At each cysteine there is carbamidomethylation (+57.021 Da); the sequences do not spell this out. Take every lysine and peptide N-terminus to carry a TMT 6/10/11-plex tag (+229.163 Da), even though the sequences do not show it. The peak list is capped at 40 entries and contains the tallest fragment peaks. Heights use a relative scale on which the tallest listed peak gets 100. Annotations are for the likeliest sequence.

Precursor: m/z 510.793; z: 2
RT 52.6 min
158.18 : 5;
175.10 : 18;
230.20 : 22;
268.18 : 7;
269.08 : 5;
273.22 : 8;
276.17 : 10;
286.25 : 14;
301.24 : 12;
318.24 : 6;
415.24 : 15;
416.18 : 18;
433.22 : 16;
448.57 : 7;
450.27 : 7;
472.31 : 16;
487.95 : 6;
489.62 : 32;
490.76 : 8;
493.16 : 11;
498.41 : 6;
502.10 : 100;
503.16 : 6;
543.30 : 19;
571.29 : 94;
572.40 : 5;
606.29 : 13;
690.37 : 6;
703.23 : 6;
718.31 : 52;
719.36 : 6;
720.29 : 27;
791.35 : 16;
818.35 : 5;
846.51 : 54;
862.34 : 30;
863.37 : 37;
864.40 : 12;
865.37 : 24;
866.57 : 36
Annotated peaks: {"502.10": "prec-H2O++", "571.29": "b4", "846.51": "b6", "718.31": "b5", "720.29": "y6", "543.30": "a4", "175.10": "y1", "472.31": "b3", "433.22": "y3-NH3", "415.24": "b2", "606.29": "y5", "301.24": "b1", "273.22": "a1", "450.27": "y3", "690.37": "a5", "703.23": "y6-NH3", "719.36": "b5 isotope", "572.40": "b4 isotope", "158.18": "y1-NH3"}
Likeliest peptide: ANGVFQR (99%)
Modifications: only the fixed ones; Elemental formula: C42[13C]4H74N13[15N]O12; Calculated monoisotopic mass: 1019.5715 Da; Bond coverage: 6 of 6; Neutral mass: 1019.571 Da

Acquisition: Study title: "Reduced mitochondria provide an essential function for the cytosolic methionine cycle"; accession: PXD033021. Organism: Paratrimastix pyriformis. Recorded for this sample: material: cells; tmt channels: differential centrifugation subcellular fractions (LOPIT). The peptides result from digestion with trypsin. Acquisition: CID on Orbitrap Fusion. Fragment tolerance: 0.5 m/z.